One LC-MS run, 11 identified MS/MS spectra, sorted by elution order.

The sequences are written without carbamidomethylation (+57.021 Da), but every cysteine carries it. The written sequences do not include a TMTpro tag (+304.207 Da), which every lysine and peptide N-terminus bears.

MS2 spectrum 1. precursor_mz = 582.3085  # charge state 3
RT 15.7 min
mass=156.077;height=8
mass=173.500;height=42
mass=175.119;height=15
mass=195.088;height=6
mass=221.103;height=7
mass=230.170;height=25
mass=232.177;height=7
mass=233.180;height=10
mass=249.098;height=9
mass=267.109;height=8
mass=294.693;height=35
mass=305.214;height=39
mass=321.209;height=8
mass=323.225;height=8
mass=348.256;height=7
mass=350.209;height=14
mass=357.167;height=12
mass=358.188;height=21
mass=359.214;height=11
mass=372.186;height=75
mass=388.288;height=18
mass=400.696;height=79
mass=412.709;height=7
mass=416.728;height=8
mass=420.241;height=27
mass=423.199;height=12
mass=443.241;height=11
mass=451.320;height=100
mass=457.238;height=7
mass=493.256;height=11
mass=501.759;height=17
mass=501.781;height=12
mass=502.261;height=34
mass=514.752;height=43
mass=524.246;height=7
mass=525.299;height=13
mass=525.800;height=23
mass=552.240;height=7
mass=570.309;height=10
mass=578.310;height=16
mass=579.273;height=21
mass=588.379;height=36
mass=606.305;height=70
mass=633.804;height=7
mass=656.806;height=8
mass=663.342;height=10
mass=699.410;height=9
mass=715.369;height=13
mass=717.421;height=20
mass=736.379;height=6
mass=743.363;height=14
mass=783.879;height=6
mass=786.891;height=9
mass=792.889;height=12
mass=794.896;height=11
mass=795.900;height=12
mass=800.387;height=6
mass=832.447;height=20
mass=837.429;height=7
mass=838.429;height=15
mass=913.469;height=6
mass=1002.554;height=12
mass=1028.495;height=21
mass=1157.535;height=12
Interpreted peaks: 451.320 is y(1)+, 588.379 is y(2)+, 294.693 is y(2)++, 717.421 is y(3)+, 359.214 is y(3)++, 832.447 is y(4)+, 416.728 is y(4)++, 1002.554 is y(6)+, 501.781 is y(6)++, 570.309 is y(7)++, 663.342 is y(9)++, 420.241 is b(1)+, 606.305 is b(3)+, 743.363 is b(4)+, 372.186 is b(4)++, 800.387 is b(5)+, 400.696 is b(5)++, 913.469 is b(6)+, 457.238 is b(6)++, 1028.495 is b(7)+, 514.752 is b(7)++, 1157.535 is b(8)+, 579.273 is b(8)++, 699.410 is y(3)-H2O+, 350.209 is y(3)-H2O++, 578.310 is a(3)+, 715.369 is a(4)+, 195.088 is int. HG, 249.098 is int. EH-H2O, 267.109 is int. EH, 423.199 is int. HGLD, 305.214 is cleaved tag
Proposed sequence: DGEHGLDEHK
Estimated confidence: high
Not ruled out: nothing close
Calculated mass: 1743.9037 Da
Intensity explained: 65%
Residues whose order the peaks leave open: G2-E3

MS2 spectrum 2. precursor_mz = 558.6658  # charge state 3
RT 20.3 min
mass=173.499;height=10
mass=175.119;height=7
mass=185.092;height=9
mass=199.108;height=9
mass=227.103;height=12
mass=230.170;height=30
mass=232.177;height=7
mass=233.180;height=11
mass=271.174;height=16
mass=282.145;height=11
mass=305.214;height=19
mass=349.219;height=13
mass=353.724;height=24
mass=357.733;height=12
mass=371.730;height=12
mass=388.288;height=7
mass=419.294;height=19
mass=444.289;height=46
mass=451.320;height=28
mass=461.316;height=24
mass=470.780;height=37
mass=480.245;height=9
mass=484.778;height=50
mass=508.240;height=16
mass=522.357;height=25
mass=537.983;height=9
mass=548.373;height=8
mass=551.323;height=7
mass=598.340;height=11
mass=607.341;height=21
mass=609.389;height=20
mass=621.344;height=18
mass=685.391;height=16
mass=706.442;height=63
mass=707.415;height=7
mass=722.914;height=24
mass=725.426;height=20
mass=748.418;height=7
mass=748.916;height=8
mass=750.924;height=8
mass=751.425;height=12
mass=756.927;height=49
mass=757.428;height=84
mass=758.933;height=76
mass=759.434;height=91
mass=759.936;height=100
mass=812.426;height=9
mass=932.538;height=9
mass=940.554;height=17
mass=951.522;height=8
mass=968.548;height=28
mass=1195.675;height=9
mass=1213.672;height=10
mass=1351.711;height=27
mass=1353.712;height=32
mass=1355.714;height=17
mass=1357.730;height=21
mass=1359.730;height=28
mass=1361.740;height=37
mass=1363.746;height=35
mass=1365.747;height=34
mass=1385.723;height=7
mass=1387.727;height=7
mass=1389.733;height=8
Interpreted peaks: 451.320 is y(1)+, 522.357 is y(2)+, 609.389 is y(3)+, 706.442 is y(4)+, 353.724 is y(4)++, 932.538 is y(6)+, 1213.672 is y(9)+, 607.341 is y(9)++, 461.316 is b(1)+, 371.730 is b(4)++, 968.548 is b(6)+, 484.778 is b(6)++, 1195.675 is y(9)-H2O+, 598.340 is y(9)-H2O++, 271.174 is b(2)-NH3++, 725.426 is b(4)-NH3+, 951.522 is b(6)-NH3+, 940.554 is a(6)+, 282.145 is int. PPS, 508.240 is int. PPSPE, 305.214 is cleaved tag
Proposed sequence: RPPSPEPSAK
Estimated confidence: high
Not ruled out: nothing close
Calculated mass: 1672.9757 Da
Intensity explained: 30%
Residues whose order the peaks leave open: P2-S4, P5-E6

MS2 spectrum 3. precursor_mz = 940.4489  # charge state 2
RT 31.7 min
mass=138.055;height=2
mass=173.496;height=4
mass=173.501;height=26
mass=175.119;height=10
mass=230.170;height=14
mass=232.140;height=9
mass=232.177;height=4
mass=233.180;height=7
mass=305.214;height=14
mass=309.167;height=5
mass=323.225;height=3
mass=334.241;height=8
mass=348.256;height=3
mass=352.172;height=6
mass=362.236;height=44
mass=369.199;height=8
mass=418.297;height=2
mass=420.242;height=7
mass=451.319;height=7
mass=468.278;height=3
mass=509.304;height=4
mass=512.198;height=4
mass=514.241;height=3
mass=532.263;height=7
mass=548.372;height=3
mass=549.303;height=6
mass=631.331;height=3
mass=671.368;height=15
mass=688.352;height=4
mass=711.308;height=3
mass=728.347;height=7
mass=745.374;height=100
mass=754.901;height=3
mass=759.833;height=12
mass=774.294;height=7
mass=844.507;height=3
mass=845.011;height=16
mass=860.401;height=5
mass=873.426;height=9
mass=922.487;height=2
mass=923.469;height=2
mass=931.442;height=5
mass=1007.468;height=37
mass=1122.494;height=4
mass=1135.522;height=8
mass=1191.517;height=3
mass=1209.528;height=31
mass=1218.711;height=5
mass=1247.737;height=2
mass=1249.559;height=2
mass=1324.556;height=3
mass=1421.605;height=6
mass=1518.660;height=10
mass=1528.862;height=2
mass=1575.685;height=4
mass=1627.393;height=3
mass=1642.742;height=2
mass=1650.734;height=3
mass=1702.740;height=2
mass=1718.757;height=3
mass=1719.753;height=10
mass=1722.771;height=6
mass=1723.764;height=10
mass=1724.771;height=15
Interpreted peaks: 175.119 is y(1)+, 232.140 is y(2)+, 369.199 is y(3)+, 532.263 is y(4)+, 631.331 is y(5)+, 688.352 is y(6)+, 745.374 is y(7)+, 860.401 is y(8)+, 1007.468 is y(9)+, 1122.494 is y(10)+, 1209.528 is y(11)+, 1324.556 is y(12)+, 1421.605 is y(13)+, 711.308 is y(13)++, 1518.660 is y(14)+, 759.833 is y(14)++, 362.236 is b(1)+, 671.368 is b(4)+, 873.426 is b(6)+, 1135.522 is b(8)+, 1249.559 is b(10)+, 352.172 is y(3)-NH3+, 728.347 is y(7)-NH3+, 1191.517 is y(11)-H2O+, 334.241 is a(1)+, 931.442 is parent-H2O++, 512.198 is int. PPDSD, 305.214 is cleaved tag
Proposed sequence: GPPDSDFDGGVYHGR
Estimated confidence: high
Not ruled out: nothing close
Calculated mass: 1878.8821 Da
Intensity explained: 65%
Residues whose order the peaks leave open: none

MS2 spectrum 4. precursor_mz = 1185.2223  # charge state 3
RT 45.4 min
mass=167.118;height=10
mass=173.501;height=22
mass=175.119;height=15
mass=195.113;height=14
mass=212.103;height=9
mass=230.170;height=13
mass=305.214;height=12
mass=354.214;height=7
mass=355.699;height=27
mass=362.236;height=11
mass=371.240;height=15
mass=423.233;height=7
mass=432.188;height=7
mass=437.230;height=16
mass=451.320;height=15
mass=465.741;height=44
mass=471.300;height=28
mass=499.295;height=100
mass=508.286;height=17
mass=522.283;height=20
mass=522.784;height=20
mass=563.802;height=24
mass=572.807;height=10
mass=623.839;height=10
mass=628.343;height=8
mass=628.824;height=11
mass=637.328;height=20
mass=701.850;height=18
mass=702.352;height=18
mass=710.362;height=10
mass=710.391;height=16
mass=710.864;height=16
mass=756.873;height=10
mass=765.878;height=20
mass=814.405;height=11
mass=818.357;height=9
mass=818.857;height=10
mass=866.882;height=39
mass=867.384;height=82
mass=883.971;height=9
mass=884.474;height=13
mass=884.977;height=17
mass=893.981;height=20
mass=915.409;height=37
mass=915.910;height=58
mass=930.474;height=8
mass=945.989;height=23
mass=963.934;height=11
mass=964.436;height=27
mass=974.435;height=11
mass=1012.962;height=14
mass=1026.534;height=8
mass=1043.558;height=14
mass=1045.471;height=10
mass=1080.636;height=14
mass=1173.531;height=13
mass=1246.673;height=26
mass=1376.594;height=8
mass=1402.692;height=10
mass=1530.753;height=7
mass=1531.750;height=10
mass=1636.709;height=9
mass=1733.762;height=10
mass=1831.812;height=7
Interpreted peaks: 175.119 is y(1)+, 371.240 is y(3)+, 628.343 is y(5)+, 814.405 is y(7)+, 974.435 is y(8)+, 1045.471 is y(9)+, 1173.531 is y(10)+, 818.357 is y(14)++, 866.882 is y(15)++, 915.409 is y(16)++, 963.934 is y(17)++, 362.236 is b(1)+, 499.295 is b(2)+, 710.391 is b(4)+, 355.699 is b(4)++, 437.230 is b(5)++, 930.474 is b(6)+, 465.741 is b(6)++, 1043.558 is b(7)+, 522.283 is b(7)++, 572.807 is b(8)++, 637.328 is b(9)++, 1402.692 is b(10)+, 701.850 is b(10)++, 1530.753 is b(11)+, 765.878 is b(11)++, 354.214 is y(3)-NH3+, 1026.534 is b(7)-NH3+, 563.802 is b(8)-H2O++, 756.873 is b(11)-H2O++, 471.300 is a(2)+, 167.118 is int. PP-CO, 195.113 is int. PP, 212.103 is int. PN, 432.188 is int. PNYG, 305.214 is cleaved tag, 522.784 is b(7)++ 13C, 702.352 is b(10)++ 13C, 818.857 is y(14)++ 13C, 915.910 is y(16)++ 13C, 1531.750 is b(11)+ 13C
Proposed sequence: GHPNYGLTEEQPPPPPYSDQACGEEQPVR
Estimated confidence: high
Not ruled out: nothing close
Calculated mass: 3552.6541 Da
Intensity explained: 66%
Residues whose order the peaks leave open: P3-N4, P16-D19, G23-E24, E25-Q26, P27-V28

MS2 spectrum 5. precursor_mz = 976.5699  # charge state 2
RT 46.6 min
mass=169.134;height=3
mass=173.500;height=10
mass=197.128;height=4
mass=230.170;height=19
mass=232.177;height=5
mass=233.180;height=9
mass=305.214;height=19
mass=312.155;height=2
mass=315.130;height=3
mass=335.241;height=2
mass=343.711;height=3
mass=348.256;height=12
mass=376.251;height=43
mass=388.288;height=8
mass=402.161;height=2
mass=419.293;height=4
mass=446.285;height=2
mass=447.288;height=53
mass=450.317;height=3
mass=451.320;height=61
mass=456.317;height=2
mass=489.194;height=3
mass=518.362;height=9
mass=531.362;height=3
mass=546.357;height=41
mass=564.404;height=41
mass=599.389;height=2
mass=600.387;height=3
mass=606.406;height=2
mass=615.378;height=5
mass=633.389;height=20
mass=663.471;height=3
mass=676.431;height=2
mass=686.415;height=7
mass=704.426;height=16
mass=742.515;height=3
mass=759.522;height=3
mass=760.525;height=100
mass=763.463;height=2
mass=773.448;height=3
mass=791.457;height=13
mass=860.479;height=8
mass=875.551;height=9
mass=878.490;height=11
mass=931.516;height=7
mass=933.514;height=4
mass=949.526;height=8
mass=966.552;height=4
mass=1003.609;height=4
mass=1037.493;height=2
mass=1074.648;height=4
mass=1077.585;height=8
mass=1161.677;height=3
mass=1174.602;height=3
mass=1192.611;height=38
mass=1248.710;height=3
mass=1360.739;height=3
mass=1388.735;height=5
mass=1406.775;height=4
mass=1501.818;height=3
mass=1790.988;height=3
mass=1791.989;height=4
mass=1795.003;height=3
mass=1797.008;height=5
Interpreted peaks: 451.320 is y(1)+, 564.404 is y(2)+, 663.471 is y(3)+, 760.525 is y(4)+, 875.551 is y(5)+, 1003.609 is y(6)+, 1074.648 is y(7)+, 1161.677 is y(8)+, 1248.710 is y(9)+, 1406.775 is y(11)+, 376.251 is b(1)+, 447.288 is b(2)+, 546.357 is b(3)+, 633.389 is b(4)+, 704.426 is b(5)+, 791.457 is b(6)+, 878.490 is b(7)+, 949.526 is b(8)+, 1077.585 is b(9)+, 1192.611 is b(10)+, 1388.735 is b(12)+, 1501.818 is b(13)+, 742.515 is y(4)-H2O+, 615.378 is b(4)-H2O+, 686.415 is b(5)-H2O+, 773.448 is b(6)-H2O+, 860.479 is b(7)-H2O+, 931.516 is b(8)-H2O+, 1174.602 is b(10)-H2O+, 348.256 is a(1)+, 419.293 is a(2)+, 518.362 is a(3)+, 676.431 is a(5)+, 763.463 is a(6)+, 1360.739 is a(12)+, 169.134 is int. PV-CO, 197.128 is int. PV, 312.155 is int. DPV, 315.130 is int. AQD, 402.161 is int. SAQD, 305.214 is cleaved tag
Proposed sequence: AAVSASSAQDPVLK
Estimated confidence: high
Not ruled out: nothing close
Calculated mass: 1951.1235 Da
Intensity explained: 85%
Residues whose order the peaks leave open: none

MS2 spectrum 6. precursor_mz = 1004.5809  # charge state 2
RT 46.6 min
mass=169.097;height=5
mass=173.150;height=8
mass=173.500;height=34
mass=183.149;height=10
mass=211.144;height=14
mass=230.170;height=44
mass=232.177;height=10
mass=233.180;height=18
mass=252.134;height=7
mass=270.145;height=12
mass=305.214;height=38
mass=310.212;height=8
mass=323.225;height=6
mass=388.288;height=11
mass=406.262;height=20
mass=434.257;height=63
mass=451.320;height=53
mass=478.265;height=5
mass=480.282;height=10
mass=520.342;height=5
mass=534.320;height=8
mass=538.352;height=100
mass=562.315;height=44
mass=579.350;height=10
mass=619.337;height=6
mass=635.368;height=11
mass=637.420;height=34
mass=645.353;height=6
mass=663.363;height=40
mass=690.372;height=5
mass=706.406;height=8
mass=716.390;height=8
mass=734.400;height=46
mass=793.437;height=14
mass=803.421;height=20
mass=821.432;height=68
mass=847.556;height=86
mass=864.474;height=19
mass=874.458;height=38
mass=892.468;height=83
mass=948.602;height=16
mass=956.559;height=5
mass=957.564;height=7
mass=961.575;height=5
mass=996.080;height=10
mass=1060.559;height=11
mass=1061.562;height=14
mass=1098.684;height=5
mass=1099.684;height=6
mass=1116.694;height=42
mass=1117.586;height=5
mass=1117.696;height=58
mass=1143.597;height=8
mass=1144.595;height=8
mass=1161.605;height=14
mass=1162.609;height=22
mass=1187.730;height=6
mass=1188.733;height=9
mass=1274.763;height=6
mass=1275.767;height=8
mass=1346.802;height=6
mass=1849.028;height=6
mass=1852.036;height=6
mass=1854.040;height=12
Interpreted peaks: 451.320 is y(1)+, 538.352 is y(2)+, 637.420 is y(3)+, 847.556 is y(5)+, 948.602 is y(6)+, 1116.694 is y(8)+, 1187.730 is y(9)+, 1274.763 is y(10)+, 434.257 is b(1)+, 562.315 is b(2)+, 663.363 is b(3)+, 734.400 is b(4)+, 821.432 is b(5)+, 892.468 is b(6)+, 1060.559 is b(8)+, 1161.605 is b(9)+, 520.342 is y(2)-H2O+, 1098.684 is y(8)-H2O+, 645.353 is b(3)-H2O+, 716.390 is b(4)-H2O+, 803.421 is b(5)-H2O+, 874.458 is b(6)-H2O+, 1143.597 is b(9)-H2O+, 406.262 is a(1)+, 534.320 is a(2)+, 635.368 is a(3)+, 706.406 is a(4)+, 793.437 is a(5)+, 864.474 is a(6)+, 169.097 is int. AP, 183.149 is int. PL-CO, 211.144 is int. PL, 252.134 is int. PAT-H2O, 270.145 is int. PAT, 310.212 is int. PLV, 480.282 is int. PATPL, 579.350 is int. PATPLV, 305.214 is cleaved tag, 1061.562 is b(8)+ 13C, 1099.684 is y(8)-H2O+ 13C, 1117.696 is y(8)+ 13C, 1144.595 is b(9)-H2O+ 13C, 1275.767 is y(10)+ 13C
Proposed sequence: EQTASAPATPLVSK
Estimated confidence: high
Not ruled out: nothing close
Calculated mass: 2007.1498 Da
Intensity explained: 82%
Residues whose order the peaks leave open: P7-A8, P10-L11

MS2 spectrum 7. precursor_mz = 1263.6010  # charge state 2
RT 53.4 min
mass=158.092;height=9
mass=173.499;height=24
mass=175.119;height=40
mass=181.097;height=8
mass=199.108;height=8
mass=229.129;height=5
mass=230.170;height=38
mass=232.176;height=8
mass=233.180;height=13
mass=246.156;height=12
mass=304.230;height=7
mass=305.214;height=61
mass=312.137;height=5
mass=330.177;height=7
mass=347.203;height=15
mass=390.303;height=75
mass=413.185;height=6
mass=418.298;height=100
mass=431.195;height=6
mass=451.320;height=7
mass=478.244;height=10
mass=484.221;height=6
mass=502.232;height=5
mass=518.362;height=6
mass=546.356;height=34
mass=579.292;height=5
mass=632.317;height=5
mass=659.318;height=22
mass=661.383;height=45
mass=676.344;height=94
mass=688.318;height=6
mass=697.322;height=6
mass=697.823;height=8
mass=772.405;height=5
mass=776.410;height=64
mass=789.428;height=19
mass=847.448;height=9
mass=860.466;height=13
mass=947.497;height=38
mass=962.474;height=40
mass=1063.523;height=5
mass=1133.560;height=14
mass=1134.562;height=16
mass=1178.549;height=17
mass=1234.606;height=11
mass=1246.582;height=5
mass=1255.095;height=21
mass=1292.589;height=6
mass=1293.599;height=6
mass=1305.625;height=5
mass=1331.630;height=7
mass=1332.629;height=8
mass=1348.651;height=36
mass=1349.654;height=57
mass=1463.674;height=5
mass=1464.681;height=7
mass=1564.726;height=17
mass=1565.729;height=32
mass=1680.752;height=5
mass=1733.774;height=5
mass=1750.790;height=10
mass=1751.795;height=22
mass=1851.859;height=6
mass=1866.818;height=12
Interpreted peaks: 175.119 is y(1)+, 246.156 is y(2)+, 347.203 is y(3)+, 478.244 is y(4)+, 579.292 is y(5)+, 676.344 is y(6)+, 789.428 is y(7)+, 860.466 is y(8)+, 947.497 is y(9)+, 1133.560 is y(11)+, 1234.606 is y(12)+, 1348.651 is y(13)+, 1463.674 is y(14)+, 1564.726 is y(15)+, 1750.790 is y(17)+, 418.298 is b(1)+, 546.356 is b(2)+, 661.383 is b(3)+, 776.410 is b(4)+, 847.448 is b(5)+, 962.474 is b(6)+, 1063.523 is b(7)+, 1178.549 is b(8)+, 1292.589 is b(9)+, 158.092 is y(1)-NH3+, 229.129 is y(2)-NH3+, 330.177 is y(3)-NH3+, 659.318 is y(6)-NH3+, 772.405 is y(7)-NH3+, 1331.630 is y(13)-NH3+, 1733.774 is y(17)-NH3+, 390.303 is a(1)+, 518.362 is a(2)+, 1255.095 is parent-NH3++, 181.097 is int. PT-H2O, 199.108 is int. PT, 431.195 is int. PTMT, 502.232 is int. PTMTA, 305.214 is cleaved tag, 1134.562 is y(11)+ 13C, 1293.599 is b(9)+ 13C, 1332.629 is y(13)-NH3+ 13C, 1349.654 is y(13)+ 13C, 1464.681 is y(14)+ 13C, 1565.729 is y(15)+ 13C
Proposed sequence: LQDDADTDNTGESALPTMTAR
Estimated confidence: high
Not ruled out: nothing close
Calculated mass: 2525.1876 Da
Intensity explained: 84%
Residues whose order the peaks leave open: G11-E12

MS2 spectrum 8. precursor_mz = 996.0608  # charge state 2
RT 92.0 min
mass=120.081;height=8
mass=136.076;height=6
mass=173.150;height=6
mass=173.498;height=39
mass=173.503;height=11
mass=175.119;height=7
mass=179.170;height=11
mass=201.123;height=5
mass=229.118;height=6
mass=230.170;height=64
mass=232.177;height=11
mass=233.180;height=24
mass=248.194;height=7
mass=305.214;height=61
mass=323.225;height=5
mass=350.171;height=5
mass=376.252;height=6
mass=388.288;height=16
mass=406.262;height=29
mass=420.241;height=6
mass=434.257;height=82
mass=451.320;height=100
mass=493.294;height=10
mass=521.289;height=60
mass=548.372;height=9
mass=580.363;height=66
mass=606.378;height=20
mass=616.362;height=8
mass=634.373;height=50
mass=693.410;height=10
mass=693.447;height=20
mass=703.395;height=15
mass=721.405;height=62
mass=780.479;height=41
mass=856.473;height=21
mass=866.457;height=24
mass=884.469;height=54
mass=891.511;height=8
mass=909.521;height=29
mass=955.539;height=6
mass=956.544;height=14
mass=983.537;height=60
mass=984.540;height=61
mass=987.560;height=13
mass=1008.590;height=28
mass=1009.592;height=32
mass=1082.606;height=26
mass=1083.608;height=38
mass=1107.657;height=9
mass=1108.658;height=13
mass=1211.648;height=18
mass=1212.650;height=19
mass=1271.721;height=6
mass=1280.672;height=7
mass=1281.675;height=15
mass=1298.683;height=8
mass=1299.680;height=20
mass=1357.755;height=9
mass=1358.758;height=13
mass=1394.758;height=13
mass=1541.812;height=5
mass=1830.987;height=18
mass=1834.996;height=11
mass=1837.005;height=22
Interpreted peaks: 451.320 is y(1)+, 580.363 is y(2)+, 693.447 is y(3)+, 780.479 is y(4)+, 909.521 is y(5)+, 1008.590 is y(6)+, 1107.657 is y(7)+, 1357.755 is y(9)+, 434.257 is b(1)+, 521.289 is b(2)+, 634.373 is b(3)+, 721.405 is b(4)+, 884.469 is b(5)+, 983.537 is b(6)+, 1082.606 is b(7)+, 1211.648 is b(8)+, 1298.683 is b(9)+, 891.511 is y(5)-H2O+, 616.362 is b(3)-H2O+, 703.395 is b(4)-H2O+, 866.457 is b(5)-H2O+, 1280.672 is b(9)-H2O+, 406.262 is a(1)+, 493.294 is a(2)+, 606.378 is a(3)+, 693.410 is a(4)+, 856.473 is a(5)+, 955.539 is a(6)+, 201.123 is int. SL, 229.118 is int. VE, 350.171 is int. SYV, 136.076 is imm(Y), 305.214 is cleaved tag, 984.540 is b(6)+ 13C, 1009.592 is y(6)+ 13C, 1212.650 is b(8)+ 13C, 1358.758 is y(9)+ 13C
Proposed sequence: ESLSYVVESIEK
Estimated confidence: high
Not ruled out: nothing close
Calculated mass: 1990.1120 Da
Intensity explained: 72%
Residues whose order the peaks leave open: none

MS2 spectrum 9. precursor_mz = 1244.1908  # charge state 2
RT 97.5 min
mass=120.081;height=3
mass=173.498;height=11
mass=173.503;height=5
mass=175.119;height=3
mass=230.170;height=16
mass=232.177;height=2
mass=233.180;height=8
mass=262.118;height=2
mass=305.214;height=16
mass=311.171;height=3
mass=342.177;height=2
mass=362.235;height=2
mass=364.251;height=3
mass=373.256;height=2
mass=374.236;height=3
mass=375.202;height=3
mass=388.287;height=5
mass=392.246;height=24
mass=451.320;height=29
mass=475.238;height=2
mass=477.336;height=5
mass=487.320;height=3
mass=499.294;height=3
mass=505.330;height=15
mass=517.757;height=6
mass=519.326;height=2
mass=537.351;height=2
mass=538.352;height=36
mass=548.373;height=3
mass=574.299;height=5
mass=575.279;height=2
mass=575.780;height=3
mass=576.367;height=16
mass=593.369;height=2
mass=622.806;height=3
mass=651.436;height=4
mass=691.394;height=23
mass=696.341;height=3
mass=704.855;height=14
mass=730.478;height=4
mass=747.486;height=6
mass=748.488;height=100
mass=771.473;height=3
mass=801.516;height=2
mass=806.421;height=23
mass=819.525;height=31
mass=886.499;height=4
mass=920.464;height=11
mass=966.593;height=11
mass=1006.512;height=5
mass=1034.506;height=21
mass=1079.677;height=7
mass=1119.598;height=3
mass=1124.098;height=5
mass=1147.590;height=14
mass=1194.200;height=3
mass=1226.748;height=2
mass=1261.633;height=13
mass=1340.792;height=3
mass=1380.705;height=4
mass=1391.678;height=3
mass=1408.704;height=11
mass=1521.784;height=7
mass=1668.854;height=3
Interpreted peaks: 451.320 is y(1)+, 538.352 is y(2)+, 651.436 is y(3)+, 748.488 is y(4)+, 819.525 is y(5)+, 966.593 is y(6)+, 1079.677 is y(7)+, 1226.748 is y(8)+, 1340.792 is y(9)+, 392.246 is b(1)+, 505.330 is b(2)+, 576.367 is b(3)+, 691.394 is b(4)+, 806.421 is b(5)+, 920.464 is b(6)+, 1034.506 is b(7)+, 1147.590 is b(8)+, 1261.633 is b(9)+, 1408.704 is b(10)+, 1521.784 is b(11)+, 1668.854 is b(12)+, 730.478 is y(4)-H2O+, 801.516 is y(5)-H2O+, 487.320 is b(2)-H2O+, 1391.678 is b(10)-NH3+, 364.251 is a(1)+, 477.336 is a(2)+, 548.373 is a(3)+, 1006.512 is a(7)+, 1119.598 is a(8)+, 1380.705 is a(10)+, 262.118 is int. NF, 342.177 is int. NNL, 375.202 is int. LNF, 120.081 is imm(F), 305.214 is cleaved tag
Proposed sequence: SLADDNNLNFLFAPLSK
Estimated confidence: high
Not ruled out: nothing close
Calculated mass: 2486.3666 Da
Intensity explained: 78%
Residues whose order the peaks leave open: none

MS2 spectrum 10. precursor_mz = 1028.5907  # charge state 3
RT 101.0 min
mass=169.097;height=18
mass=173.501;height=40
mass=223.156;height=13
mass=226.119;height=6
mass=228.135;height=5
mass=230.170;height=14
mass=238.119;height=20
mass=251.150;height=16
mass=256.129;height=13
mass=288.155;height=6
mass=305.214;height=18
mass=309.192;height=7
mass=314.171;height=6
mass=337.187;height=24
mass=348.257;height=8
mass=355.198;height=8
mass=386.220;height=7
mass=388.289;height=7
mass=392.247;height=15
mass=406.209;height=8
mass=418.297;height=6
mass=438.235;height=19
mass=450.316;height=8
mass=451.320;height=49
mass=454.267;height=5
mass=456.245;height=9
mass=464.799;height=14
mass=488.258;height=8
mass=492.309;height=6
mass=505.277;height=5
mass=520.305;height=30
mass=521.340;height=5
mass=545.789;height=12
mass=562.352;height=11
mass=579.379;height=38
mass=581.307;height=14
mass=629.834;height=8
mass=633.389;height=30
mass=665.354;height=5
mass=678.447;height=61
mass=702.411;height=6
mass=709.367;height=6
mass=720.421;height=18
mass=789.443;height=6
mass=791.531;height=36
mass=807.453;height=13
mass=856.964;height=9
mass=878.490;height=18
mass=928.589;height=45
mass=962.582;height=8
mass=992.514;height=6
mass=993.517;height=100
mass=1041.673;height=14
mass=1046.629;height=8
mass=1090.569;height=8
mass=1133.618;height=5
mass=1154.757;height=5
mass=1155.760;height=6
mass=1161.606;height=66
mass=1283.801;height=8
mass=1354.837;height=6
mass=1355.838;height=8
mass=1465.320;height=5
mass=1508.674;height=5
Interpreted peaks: 451.320 is y(1)+, 579.379 is y(2)+, 678.447 is y(3)+, 791.531 is y(4)+, 928.589 is y(5)+, 464.799 is y(5)++, 1041.673 is y(6)+, 521.340 is y(6)++, 1154.757 is y(7)+, 1283.801 is y(8)+, 1354.837 is y(9)+, 392.247 is b(1)+, 520.305 is b(3)+, 633.389 is b(4)+, 720.421 is b(5)+, 807.453 is b(6)+, 878.490 is b(7)+, 993.517 is b(8)+, 1090.569 is b(9)+, 1161.606 is b(10)+, 562.352 is y(2)-NH3+, 702.411 is b(5)-H2O+, 789.443 is b(6)-H2O+, 492.309 is a(3)+, 1133.618 is a(10)+, 169.097 is int. PA, 223.156 is int. LH-CO, 228.135 is int. VQ, 238.119 is int. PAS-H2O, 251.150 is int. LH, 256.129 is int. PAS, 288.155 is int. LSS, 314.171 is int. LAE, 337.187 is int. PAPA, 355.198 is int. PASV, 456.245 is int. PASVT, 305.214 is cleaved tag, 1155.760 is y(7)+ 13C, 1355.838 is y(9)+ 13C
Proposed sequence: SGALSSADPAPASVTLAELLHLVQK
Estimated confidence: high
Not ruled out: nothing close
Calculated mass: 3082.7523 Da
Intensity explained: 77%
Residues whose order the peaks leave open: G2-A3, P11-L16

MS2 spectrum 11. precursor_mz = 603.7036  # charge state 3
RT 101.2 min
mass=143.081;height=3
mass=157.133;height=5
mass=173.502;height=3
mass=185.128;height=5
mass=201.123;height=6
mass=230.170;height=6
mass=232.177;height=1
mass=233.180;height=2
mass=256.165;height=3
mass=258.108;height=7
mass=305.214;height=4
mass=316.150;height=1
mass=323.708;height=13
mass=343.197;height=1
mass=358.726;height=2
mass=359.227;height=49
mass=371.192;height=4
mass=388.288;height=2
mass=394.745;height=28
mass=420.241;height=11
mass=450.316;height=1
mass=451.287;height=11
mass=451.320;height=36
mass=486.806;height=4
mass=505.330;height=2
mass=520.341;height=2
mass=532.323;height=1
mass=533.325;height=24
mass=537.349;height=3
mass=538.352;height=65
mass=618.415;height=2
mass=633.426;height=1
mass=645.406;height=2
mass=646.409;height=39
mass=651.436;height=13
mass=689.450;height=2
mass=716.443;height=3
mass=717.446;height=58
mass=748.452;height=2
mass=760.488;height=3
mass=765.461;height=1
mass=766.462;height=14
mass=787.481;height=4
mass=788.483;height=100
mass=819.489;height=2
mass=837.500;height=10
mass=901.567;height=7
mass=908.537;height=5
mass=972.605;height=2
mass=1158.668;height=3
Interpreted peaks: 451.320 is y(1)+, 538.352 is y(2)+, 651.436 is y(3)+, 766.462 is y(4)+, 837.500 is y(5)+, 908.537 is y(6)+, 420.241 is b(1)+, 533.325 is b(2)+, 646.409 is b(3)+, 717.446 is b(4)+, 788.483 is b(5)+, 901.567 is b(6)+, 972.605 is b(7)+, 1158.668 is b(9)+, 520.341 is y(2)-H2O+, 633.426 is y(3)-H2O+, 748.452 is y(4)-H2O+, 819.489 is y(5)-H2O+, 505.330 is a(2)+, 618.415 is a(3)+, 689.450 is a(4)+, 760.488 is a(5)+, 143.081 is int. AA, 157.133 is int. LA-CO, 185.128 is int. LA, 201.123 is int. LS, 256.165 is int. LAA, 258.108 is int. AAD, 316.150 is int. DLS, 371.192 is int. IAAD, 305.214 is cleaved tag
Proposed sequence: DILAAIAADLSK
Estimated confidence: high
Not ruled out: nothing close
Calculated mass: 1808.0904 Da
Intensity explained: 76%
Residues whose order the peaks leave open: none

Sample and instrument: Source organism: Rattus norvegicus. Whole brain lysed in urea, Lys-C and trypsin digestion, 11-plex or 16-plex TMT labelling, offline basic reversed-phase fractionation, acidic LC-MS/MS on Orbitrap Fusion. Proteins were subjected to digestion with trypsin. The spectra come from Orbitrap Fusion, and fragmentation was by HCD.